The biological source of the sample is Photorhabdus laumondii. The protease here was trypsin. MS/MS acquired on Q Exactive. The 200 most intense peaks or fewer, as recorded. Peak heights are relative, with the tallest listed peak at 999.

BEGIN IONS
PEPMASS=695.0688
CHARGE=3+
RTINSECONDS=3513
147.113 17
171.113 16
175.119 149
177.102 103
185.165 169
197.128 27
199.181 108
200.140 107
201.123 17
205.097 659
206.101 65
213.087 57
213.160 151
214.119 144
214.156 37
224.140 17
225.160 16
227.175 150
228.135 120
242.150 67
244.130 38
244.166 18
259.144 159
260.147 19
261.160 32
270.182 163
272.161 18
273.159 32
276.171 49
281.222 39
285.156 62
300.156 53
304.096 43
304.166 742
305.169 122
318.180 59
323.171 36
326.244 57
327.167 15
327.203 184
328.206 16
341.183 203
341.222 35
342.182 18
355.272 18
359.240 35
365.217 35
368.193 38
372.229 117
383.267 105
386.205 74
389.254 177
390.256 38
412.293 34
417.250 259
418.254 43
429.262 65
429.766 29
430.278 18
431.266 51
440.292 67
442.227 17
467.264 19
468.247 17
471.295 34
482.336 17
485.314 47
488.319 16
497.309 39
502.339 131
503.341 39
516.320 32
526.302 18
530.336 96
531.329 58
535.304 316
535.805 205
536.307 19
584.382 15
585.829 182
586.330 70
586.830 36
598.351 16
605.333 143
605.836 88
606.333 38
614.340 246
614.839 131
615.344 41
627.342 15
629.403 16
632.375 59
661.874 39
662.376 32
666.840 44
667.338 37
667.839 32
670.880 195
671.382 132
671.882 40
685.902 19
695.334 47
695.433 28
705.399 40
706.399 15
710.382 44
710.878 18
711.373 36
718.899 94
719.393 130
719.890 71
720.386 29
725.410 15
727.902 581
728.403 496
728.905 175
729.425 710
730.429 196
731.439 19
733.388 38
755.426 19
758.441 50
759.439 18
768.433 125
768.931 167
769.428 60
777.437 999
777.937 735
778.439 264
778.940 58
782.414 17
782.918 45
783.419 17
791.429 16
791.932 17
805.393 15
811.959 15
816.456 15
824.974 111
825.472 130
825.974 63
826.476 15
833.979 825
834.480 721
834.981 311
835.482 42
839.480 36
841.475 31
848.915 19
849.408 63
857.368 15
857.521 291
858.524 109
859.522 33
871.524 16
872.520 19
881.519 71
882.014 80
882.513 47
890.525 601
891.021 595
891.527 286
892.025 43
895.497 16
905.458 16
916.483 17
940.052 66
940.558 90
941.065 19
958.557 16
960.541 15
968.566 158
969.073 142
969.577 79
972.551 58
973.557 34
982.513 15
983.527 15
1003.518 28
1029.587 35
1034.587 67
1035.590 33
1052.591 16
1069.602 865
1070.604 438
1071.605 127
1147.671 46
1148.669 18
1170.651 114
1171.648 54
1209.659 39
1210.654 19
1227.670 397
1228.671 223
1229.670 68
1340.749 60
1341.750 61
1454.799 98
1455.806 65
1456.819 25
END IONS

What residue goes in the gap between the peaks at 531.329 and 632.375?
The distance between the peaks is 101.046, which fits the residue mass of threonine (T), 101.048.

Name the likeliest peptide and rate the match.
FGVLLVNLGTPDKPTTAAIR
Assignment confidence: 0.99

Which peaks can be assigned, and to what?
777.437 -> y(15)^2; 1069.602 -> y(10); 833.979 -> y(16)^2; 304.166 -> b(3); 777.937 -> y(15)^2 13C; 834.480 -> y(16)^2 13C; 729.425 -> y(7); 205.097 -> b(2); 890.525 -> y(17)^2; 891.021 -> y(17)^2 13C; 727.902 -> y(14)^2; 728.403 -> y(14)^2 13C; 1070.604 -> y(10) 13C; 1227.670 -> y(12); 535.304 -> y(10)^2; 834.981 -> y(16)^2 13C2; 857.521 -> y(8); 891.527 -> y(17)^2 13C2; 778.439 -> y(15)^2 13C2; 417.250 -> b(4); 614.340 -> y(12)^2; 1228.671 -> y(12) 13C; 535.805 -> y(10)^2 13C; 341.183 -> internal PDK; 730.429 -> y(7) 13C; 670.880 -> y(13)^2; 327.203 -> internal LVN; 585.829 -> y(11)^2; 389.254 -> a(4); 728.905 -> y(14)^2 13C2; 185.165 -> internal VL-CO; 768.931 -> y(15)-NH3^2; 270.182 -> internal GVL; 968.566 -> y(19)^2; 213.160 -> internal VL; 227.175 -> internal LL; 175.119 -> y(1); 214.119 -> internal VN; 605.333 -> y(12)-H2O^2; 969.073 -> y(19)^2 13C; 671.382 -> y(13)^2 13C; 502.339 -> a(5); 614.839 -> y(12)^2 13C; 719.393 -> y(14)-NH3^2; 825.472 -> y(16)-NH3^2; 1071.605 -> y(10) 13C2; 768.433 -> b(15)-NH3^2; 305.169 -> b(3) 13C; 228.135 -> internal NL; 1170.651 -> y(11); 824.974 -> y(16)-H2O^2; 858.524 -> y(8) 13C; 199.181 -> internal LL-CO; 200.140 -> internal NL-CO; 383.267 -> internal GVLL; 177.102 -> a(2); 1454.799 -> y(14); 530.336 -> b(5); 718.899 -> y(14)-H2O^2; 940.558 -> y(18)^2 13C; 605.836 -> y(12)-H2O^2 13C; 882.014 -> y(17)-H2O^2 13C; 969.577 -> y(19)^2 13C2; 386.205 -> internal NLGT; 719.890 -> y(14)-NH3^2 13C; 881.519 -> y(17)-H2O^2; 586.330 -> y(11)^2 13C; 1229.670 -> y(12) 13C2; 440.292 -> internal LLVN; 940.052 -> y(18)^2; 206.101 -> b(2) 13C; 1455.806 -> y(14) 13C; 429.262 -> y(8)^2; 825.974 -> y(16)-NH3^2 13C; 285.156 -> internal NLG; 1341.750 -> y(13) 13C; 1340.749 -> y(13); 769.428 -> y(15)-NH3^2 13C; 632.375 -> y(6); 778.940 -> y(15)^2 13C3; 972.551 -> y(9); 531.329 -> y(5); 326.244 -> internal VLL; 213.087 -> internal PD; 1171.648 -> y(11) 13C; 300.156 -> internal PTT; 276.171 -> a(3); 882.513 -> y(17)-H2O^2 13C2; 892.025 -> y(17)^2 13C3; 418.254 -> b(4) 13C; 835.482 -> y(16)^2 13C3; 615.344 -> y(12)^2 13C2; 671.882 -> y(13)^2 13C2; 661.874 -> y(13)-H2O^2; 503.341 -> a(5) 13C; 1209.659 -> b(12)-NH3; 606.333 -> y(12)-H2O^2 13C2; 390.256 -> a(4) 13C; 244.130 -> internal DK; 586.830 -> y(11)^2 13C2; 365.217 -> y(7)^2; 359.240 -> y(3); 973.557 -> y(9) 13C; 859.522 -> y(8) 13C2; 662.376 -> y(13)-H2O^2 13C; 720.386 -> y(14)-NH3^2 13C2; 429.766 -> y(8)^2 13C; 1456.819 -> y(14) 13C2; 536.307 -> y(10)^2 13C2; 941.065 -> y(18)^2 13C2; 1210.654 -> b(12)-NH3 13C; 731.439 -> y(7) 13C2; 272.161 -> internal LGT; 526.302 -> y(10)-H2O^2; 342.182 -> internal PDK 13C; 430.278 -> y(4); 442.227 -> internal TPDK; 629.403 -> b(6); 328.206 -> internal LVN 13C; 171.113 -> internal LG; 826.476 -> y(16)-NH3^2 13C2

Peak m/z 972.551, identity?
That's y(9) at m/z 972.551, in other words the last 9 residues (DKPTTAAIR), charge 1+.